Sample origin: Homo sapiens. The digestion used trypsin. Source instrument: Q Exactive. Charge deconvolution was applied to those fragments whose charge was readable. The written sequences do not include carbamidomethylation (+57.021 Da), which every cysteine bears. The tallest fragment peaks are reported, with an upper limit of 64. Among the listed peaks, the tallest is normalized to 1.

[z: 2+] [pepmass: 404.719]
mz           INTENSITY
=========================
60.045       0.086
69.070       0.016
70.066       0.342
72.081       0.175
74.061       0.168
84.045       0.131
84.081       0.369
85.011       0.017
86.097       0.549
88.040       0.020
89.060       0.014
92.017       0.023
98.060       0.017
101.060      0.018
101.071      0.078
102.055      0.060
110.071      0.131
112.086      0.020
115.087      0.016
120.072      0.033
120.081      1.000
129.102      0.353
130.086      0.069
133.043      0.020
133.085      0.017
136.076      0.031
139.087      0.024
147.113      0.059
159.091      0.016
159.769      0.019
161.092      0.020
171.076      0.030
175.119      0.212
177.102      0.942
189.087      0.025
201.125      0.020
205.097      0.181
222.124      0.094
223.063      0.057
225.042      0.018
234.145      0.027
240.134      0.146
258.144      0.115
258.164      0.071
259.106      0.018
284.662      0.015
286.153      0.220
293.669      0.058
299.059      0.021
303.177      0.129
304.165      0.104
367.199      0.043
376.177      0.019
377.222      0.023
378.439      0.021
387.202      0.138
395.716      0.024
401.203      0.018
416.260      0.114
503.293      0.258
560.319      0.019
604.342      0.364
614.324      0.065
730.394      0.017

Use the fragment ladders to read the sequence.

The precursor appears at m/z 404.719 with charge 2+; its neutral mass is 807.423 Da.

The y series goes from the C-terminus, and its starting value is water plus a proton (19.018):
y1 175.119: +156.101 = R
y2 303.177: +128.058 = Q
y3 416.260: +113.083 = L/I
y4 503.293: +87.033 = S
y5 604.342: +101.049 = T
What remains between the final y ion and the whole peptide (MH+)? 204.09 = a gap that fits F + G (order open)

These steps get as far as [204.09 Da]TSLQR, leaving the gaps open. Any L could be I.

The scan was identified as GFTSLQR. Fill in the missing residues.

204.09 = GF (calculated 204.090)
Whole peptide: calculated 807.424 Da, measured 807.423.

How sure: 90%
Matched peaks:
- S immonium, 60.045
- T immonium, 74.061
- Q-NH3 immonium, 84.045
- L/I immonium, 86.097
- Q immonium, 101.071
- R-NH3 immonium, 112.086
- F immonium, 120.081
- TS-CO internal, 161.092
- TS-H2O internal, 171.076
- y1+, 175.119
- a2+, 177.102
- TS internal, 189.087
- SL internal, 201.125
- b2+, 205.097
- y2-NH3+, 286.153
- y5-H2O++, 293.669
- y2+, 303.177
- y6-H2O++, 367.199
- precursor-H2O++, 395.716
- y3+, 416.260
- y4+, 503.293
- y5+, 604.342